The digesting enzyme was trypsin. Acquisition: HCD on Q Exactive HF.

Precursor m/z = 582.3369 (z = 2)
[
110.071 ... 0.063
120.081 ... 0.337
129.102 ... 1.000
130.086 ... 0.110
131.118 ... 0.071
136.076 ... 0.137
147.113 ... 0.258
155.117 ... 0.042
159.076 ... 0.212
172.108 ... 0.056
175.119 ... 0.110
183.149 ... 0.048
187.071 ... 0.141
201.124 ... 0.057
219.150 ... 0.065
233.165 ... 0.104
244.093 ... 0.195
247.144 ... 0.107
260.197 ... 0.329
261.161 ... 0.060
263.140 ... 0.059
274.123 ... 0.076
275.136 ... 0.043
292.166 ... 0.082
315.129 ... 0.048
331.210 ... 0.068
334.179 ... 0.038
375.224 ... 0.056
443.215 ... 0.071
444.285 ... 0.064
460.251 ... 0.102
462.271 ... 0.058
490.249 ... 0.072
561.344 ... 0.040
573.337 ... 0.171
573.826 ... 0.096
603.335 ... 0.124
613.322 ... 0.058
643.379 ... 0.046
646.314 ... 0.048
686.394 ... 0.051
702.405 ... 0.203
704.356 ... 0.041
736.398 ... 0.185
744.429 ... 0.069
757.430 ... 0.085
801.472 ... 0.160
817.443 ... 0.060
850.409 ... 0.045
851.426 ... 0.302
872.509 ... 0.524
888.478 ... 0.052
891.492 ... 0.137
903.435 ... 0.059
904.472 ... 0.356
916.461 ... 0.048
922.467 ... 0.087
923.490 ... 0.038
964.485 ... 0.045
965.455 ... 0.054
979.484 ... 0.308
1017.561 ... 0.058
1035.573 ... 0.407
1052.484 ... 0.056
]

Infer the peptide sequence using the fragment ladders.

With a charge of 2+, the precursor at m/z 582.3369 amounts to 1162.659 Da as a neutral molecule.

y ions: C-terminus first, starting mass water plus a proton (19.018):
y1 147.113: +128.095 = K
y2 260.197: +113.084 = L/I
y3 375.224: +115.027 = D
y4 490.249: +115.025 = D
y5 603.335: +113.086 = L/I
y6 702.405: +99.070 = V
y7 801.472: +99.067 = V
y8 872.509: +71.037 = A
y9 1035.573: +163.064 = Y
Beyond the last y ion, up to the whole peptide (MH+): 128.09 = K

b series, reading in from the N-terminus, initial value a proton (1.007):
b2 292.166: +291.159 = a gap consistent with K + Y
b4 462.271: +170.105 = a gap consistent with A + V, or G + L/I
b5 561.344: +99.073 = V
b? 904.472: +343.128 = an unassigned stretch
b? 1017.561: +113.089 = L/I
How far from the last b ion to MH+ minus water? 128.09 = K

The peptide matched here is KYAVVLDDIK; its mass is calculated as 1162.660 Da. The ladders do not distinguish L from I.

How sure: 99%
Ions assigned: 129.10 (y1-H2O); 130.09 (y1-NH3); 136.08 (imm. Y); 147.11 (y1); 260.20 (y2); 275.14 (b2-NH3); 292.17 (b2); 334.18 (int YAV); 375.22 (y3); 443.22 (int VLDD); 462.27 (b4); 490.25 (y4); 561.34 (b5); 573.34 (prec-H2O^2); 573.83 (prec-NH3^2); 603.34 (y5); 702.41 (y6); 801.47 (y7); 872.51 (y8); 904.47 (b8); 1017.56 (b9); 1035.57 (y9)
Apparently also in the isolation window: DAGADYLEGVR [z=2] - 175.12 (y1); 187.07 (b2); 244.09 (b3); 315.13 (b4); 331.21 (y3); 460.25 (y4); 736.40 (y6); 851.43 (y7); 922.47 (y8); 979.48 (y9)